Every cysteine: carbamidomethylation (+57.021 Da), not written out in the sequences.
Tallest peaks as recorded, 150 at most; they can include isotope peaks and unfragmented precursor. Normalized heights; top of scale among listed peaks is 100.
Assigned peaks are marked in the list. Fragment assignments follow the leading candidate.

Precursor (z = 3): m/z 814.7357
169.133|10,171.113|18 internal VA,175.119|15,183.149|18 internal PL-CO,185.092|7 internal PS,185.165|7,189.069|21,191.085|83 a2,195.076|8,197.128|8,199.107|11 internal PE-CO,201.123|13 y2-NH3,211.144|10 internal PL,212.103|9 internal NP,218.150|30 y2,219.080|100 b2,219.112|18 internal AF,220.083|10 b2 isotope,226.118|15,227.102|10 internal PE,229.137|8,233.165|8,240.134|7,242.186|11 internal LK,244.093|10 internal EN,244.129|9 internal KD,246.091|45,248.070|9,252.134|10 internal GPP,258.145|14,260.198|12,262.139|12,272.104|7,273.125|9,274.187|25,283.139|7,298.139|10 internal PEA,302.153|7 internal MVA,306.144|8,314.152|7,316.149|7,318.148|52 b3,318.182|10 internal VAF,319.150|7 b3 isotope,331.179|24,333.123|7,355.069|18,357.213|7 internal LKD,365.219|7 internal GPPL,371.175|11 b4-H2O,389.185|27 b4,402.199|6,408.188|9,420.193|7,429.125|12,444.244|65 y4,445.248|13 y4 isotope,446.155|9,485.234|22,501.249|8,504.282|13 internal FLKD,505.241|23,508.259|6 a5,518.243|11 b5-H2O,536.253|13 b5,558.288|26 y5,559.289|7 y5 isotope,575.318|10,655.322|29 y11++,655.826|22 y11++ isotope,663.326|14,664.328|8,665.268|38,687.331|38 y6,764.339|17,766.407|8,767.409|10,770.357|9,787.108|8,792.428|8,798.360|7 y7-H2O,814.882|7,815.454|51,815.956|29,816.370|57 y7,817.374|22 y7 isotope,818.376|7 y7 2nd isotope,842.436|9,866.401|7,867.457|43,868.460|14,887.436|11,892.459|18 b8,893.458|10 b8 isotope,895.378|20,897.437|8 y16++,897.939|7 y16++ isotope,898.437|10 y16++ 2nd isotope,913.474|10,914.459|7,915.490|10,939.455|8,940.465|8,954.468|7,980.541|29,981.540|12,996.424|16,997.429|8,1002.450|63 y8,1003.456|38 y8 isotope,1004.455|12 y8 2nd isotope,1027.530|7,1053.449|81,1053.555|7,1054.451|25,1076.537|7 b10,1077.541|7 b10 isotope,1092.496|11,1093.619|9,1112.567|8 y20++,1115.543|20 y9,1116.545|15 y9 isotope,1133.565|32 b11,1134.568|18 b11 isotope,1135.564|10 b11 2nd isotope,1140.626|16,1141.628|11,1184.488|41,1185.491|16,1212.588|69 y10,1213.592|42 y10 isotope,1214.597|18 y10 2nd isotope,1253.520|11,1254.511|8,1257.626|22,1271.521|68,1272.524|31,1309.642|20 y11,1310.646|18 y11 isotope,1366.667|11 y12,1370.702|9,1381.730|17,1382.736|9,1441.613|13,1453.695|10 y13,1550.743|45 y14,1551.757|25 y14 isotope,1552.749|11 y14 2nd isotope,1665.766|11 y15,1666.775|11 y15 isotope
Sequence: SMVAFLKDPSGPPLWEENPEAK, very high, 99%
Elemental formula: C111H168N26O34S
Share of listed intensity explained: 53%
Backbone bonds with an ion: 18 of 21
Protein match: Protein disulfide-isomerase A5 (pdia5, A0A8C4E1I1)
Species: Dicentrarchus labrax
Neutral mass: 2441.185 Da
Probably co-isolated: GMGLSMGTMVCGWDK (2+, m/z 815.35): b2 189.069, b3 246.091, y2 262.139, y4 505.241, y5 665.268, y6 764.339, y7 895.378, y8 996.424, y9 1053.449, y10 1184.488, y11 1271.521

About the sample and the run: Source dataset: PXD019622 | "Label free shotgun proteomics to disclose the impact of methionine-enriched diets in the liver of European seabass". The sample under study is from Dicentrarchus labrax. Sample details: material: liver; time: 85 days of feeding. Enzyme: trypsin. The instrument was Q Exactive.